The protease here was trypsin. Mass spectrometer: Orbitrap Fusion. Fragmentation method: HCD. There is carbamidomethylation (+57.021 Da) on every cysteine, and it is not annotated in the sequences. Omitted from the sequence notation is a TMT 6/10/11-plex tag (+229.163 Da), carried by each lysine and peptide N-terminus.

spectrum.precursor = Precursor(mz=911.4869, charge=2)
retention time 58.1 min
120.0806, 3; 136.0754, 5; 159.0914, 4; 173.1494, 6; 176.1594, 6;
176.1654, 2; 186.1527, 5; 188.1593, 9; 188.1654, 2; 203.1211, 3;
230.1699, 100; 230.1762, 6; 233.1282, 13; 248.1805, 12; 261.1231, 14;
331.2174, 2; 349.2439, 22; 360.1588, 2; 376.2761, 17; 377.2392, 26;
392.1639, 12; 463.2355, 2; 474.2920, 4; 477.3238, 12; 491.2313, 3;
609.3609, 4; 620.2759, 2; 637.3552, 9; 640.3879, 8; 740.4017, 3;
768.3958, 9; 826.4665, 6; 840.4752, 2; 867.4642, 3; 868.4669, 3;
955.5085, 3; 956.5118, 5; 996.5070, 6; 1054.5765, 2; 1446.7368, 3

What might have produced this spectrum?
FPYMVEWYTK (prob. 99%)

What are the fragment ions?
{"y1": 376.2761, "y2": 477.3238, "y3": 640.3879, "y4": 826.4665, "y5": 955.5085, "y6": 1054.5765, "b1": 377.2392, "b2": 474.2920, "b3": 637.3552, "b4": 768.3958, "b5": 867.4642, "b6": 996.5070, "a1": 349.2439, "a3": 609.3609, "a4": 740.4017, "MVE internal": 360.1588, "PYM internal": 392.1639, "PYMV internal": 491.2313, "PYMVE internal": 620.2759, "F immonium": 120.0806, "Y immonium": 136.0754, "W immonium": 159.0914, "whole tag": 230.1699, "b5 M+1": 868.4669}

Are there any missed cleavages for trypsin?
Zero missed sites.